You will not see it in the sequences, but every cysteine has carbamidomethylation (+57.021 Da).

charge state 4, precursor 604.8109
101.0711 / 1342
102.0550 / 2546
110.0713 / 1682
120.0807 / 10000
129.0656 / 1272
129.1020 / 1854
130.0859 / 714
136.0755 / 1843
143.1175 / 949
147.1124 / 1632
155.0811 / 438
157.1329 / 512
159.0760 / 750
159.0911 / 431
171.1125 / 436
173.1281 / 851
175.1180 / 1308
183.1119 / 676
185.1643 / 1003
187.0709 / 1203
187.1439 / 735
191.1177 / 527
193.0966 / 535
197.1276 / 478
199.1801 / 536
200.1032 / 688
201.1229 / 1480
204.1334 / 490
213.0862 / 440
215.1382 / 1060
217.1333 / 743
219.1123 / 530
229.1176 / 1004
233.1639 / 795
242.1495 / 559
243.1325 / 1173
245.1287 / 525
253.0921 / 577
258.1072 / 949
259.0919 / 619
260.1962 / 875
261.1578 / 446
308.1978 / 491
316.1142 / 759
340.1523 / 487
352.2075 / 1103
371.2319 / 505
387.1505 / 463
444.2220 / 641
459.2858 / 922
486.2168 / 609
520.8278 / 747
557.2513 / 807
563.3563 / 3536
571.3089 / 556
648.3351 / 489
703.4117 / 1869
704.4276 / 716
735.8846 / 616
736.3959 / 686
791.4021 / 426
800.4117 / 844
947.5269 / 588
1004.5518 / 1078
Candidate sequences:
1. AGEEVAFLETIDHGPFPFAQLK [99%]
Elemental formula: C113H166N26O33; Monoisotopic mass: 2415.2111 Da; Matched intensity: 76%; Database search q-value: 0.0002; Measured neutral mass: 2415.214 Da; Residues the ladder does not order: A1-G2, F7-L8, T10-D12, P15-F16, P17-F18, A19-Q20
Peak labels:
147.11 → y1
260.20 → y2
459.29 → y4
703.41 → y6
352.21 → y6^2
947.53 → y8
1004.55 → y9
571.31 → y10^2
735.88 → y13^2
800.41 → y14^2
129.07 → b2
258.11 → b3
387.15 → b4
486.22 → b5
557.25 → b6
129.10 → y1-H2O
130.09 → y1-NH3
371.23 → y3-NH3
791.40 → y14-H2O^2
101.07 → a2
143.12 → internal-VA-CO
155.08 → internal-GP
159.08 → internal-GE-CO
171.11 → internal-VA
187.07 → internal-GE
187.14 → internal-TI-CO
191.12 → internal-AF-CO
197.13 → internal-TI-H2O
200.10 → internal-AQ
201.12 → internal-EV-CO
215.14 → internal-TI
217.13 → internal-PF-CO
219.11 → internal-AF
229.12 → internal-EV
233.16 → internal-FL-CO
242.15 → internal-QL
243.13 → internal-LE
245.13 → internal-PF
253.09 → internal-DH
259.09 → internal-EE
261.16 → internal-FL
316.11 → internal-GEE
444.22 → internal-PFAQ
102.06 → Imm-E
110.07 → Imm-H
120.08 → Imm-F

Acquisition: Protease used: trypsin. For these measurements the instrument was Q Exactive HF and fragmentation was done by HCD.